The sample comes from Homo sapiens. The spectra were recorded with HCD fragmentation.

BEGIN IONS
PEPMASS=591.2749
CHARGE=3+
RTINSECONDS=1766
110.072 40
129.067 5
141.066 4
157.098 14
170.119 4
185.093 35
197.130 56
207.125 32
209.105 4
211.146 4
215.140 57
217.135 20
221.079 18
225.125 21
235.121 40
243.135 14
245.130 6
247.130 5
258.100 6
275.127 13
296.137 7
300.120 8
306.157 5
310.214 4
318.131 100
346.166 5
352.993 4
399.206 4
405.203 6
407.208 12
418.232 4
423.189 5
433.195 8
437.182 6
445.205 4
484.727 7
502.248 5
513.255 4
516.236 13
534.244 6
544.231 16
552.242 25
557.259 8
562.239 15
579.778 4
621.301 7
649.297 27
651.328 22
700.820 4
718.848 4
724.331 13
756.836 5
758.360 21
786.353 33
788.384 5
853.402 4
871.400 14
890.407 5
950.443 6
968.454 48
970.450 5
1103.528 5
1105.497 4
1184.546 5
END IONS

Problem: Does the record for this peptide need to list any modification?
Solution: The answer is no.

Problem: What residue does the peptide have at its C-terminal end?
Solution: D, that is, aspartate.

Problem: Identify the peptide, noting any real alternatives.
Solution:
  ELESAHHPFTAPHPSD, very high, 99%

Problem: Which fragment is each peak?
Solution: 110.072 [immonium H], 157.098 [internal PS-CO], 185.093 [internal PS], 207.125 [internal HP-CO], 209.105 [internal AH], 215.140 [a2], 217.135 [internal PF-CO], 221.079 [y2], 225.125 [b2-H2O], 235.121 [internal HP], 243.135 [b2], 245.130 [internal PF], 247.130 [internal HH-CO], 275.127 [internal HH], 296.137 [internal SAH], 300.120 [y3-H2O], 306.157 [internal APH], 318.131 [y3], 346.166 [internal AHH], 407.208 [internal TAPH], 433.195 [internal SAHH], 437.182 [y4-H2O], 484.727 [y9^2], 552.242 [y5], 649.297 [b6-H2O], 651.328 [internal PFTAPH], 700.820 [y13^2], 718.848 [b13-H2O^2], 724.331 [y7], 786.353 [b7-H2O], 871.400 [y8], 950.443 [y9-H2O], 968.454 [y9], 1105.497 [y10]